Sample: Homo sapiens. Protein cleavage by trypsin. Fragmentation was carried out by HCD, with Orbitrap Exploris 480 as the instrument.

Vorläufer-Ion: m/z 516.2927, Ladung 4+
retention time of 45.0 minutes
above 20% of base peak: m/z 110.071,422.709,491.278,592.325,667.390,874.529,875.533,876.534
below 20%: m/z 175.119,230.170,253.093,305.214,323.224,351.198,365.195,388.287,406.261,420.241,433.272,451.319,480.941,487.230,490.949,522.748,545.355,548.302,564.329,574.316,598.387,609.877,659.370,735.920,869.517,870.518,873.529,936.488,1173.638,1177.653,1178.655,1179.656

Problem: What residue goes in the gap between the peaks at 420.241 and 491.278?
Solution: The gap amounts to 71.037; the matching residue is alanine (A) at residue mass 71.037.

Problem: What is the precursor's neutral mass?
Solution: That works out to 2061.142 Da: (m/z − 1.00728) × 4.

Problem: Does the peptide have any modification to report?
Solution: Yes. To be listed: a TMTpro tag on the N-terminus and a TMTpro tag on K12.

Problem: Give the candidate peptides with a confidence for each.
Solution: [TMTpro]-DATHDEAVQALK[TMTpro]R (prob. 99%)

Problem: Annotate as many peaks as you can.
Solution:
m/z 175.119: y1
m/z 545.355: y7(2+)
m/z 609.877: y8(2+)
m/z 667.390: y9(2+)
m/z 735.920: y10(2+)
m/z 490.949: y10(3+)
m/z 420.241: b1
m/z 491.278: b2
m/z 592.325: b3
m/z 365.195: b4(2+)
m/z 422.709: b5(2+)
m/z 487.230: b6(2+)
m/z 522.748: b7(2+)
m/z 574.316: b3-18
m/z 564.329: a3
m/z 253.093: int HD
m/z 110.071: immonium H
m/z 305.214: cleaved tag